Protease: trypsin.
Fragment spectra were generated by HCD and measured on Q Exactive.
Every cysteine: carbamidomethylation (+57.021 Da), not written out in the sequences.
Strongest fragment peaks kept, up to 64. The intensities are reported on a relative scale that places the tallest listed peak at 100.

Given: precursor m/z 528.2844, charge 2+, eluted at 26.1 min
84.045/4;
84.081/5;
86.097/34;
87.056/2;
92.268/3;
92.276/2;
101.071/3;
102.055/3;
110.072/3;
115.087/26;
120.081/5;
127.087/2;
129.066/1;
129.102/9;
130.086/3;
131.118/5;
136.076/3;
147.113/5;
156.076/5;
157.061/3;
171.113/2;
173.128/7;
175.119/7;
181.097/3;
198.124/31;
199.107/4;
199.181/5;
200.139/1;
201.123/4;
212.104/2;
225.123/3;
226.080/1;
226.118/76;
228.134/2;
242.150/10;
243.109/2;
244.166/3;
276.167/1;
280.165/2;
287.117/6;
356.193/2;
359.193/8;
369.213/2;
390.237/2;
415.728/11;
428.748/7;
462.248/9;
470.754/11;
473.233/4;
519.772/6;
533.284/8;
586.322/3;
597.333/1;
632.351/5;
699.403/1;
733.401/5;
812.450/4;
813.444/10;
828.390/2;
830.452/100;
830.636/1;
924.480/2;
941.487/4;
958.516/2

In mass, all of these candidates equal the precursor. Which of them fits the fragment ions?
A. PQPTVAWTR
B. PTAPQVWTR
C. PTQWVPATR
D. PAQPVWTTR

The peptide is PQPTVAWTR (A). b and y ions that find a matching peak: 10 for A, 5 for B, 4 for C and 3 for D.

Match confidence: 0.99
What each peak is: 84.045 imm. Q-NH3, 101.071 imm. Q, 171.113 int(VA), 173.128 int(TV-CO), 175.119 y1, 181.097 int(PT-H2O), 198.124 a2, 199.107 int(PT), 201.123 int(TV), 226.118 b2, 276.167 y2, 369.213 int(PTVA), 415.728 y7++, 462.248 y3, 470.754 y8-H2O++, 519.772 p-NH3++, 533.284 y4, 632.351 y5, 733.401 y6, 812.450 y7-H2O, 830.452 y7, 941.487 y8-NH3, 958.516 y8